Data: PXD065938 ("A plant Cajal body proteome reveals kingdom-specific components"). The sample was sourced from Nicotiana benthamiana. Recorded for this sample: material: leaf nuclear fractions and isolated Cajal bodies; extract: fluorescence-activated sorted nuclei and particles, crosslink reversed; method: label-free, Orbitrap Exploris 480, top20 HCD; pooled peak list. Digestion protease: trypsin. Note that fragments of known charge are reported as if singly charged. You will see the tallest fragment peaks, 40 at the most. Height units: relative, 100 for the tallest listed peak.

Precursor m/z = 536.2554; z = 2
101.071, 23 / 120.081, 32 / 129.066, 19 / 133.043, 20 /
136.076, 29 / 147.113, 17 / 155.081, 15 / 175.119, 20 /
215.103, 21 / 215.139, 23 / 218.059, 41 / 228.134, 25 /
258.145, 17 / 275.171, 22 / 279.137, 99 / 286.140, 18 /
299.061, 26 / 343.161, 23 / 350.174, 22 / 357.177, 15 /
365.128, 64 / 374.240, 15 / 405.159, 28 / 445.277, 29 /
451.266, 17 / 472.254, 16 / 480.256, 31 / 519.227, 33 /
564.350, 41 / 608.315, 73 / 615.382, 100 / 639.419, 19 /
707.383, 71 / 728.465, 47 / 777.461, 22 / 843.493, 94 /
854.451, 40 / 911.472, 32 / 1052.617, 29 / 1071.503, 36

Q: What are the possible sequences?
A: C(cam)GFVQFGTR
P(correct): 0.99

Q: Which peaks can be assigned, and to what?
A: y5 (608.32) | y6 (707.38) | b3 (365.13) | b2 (218.06) | y7 (854.45) | prec (1071.50) | y8 (911.47) | immonium F (120.08) | y4 (480.26) | immonium Q (101.07) | a1 (133.04) | y1 (175.12)

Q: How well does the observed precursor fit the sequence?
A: -0.5 ppm, based on a calculated m/z of 536.2557.

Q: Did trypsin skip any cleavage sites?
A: The peptide contains none.

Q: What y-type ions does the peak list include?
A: y1, y4, y5, y6, y7 and y8.

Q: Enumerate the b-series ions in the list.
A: b2 and b3.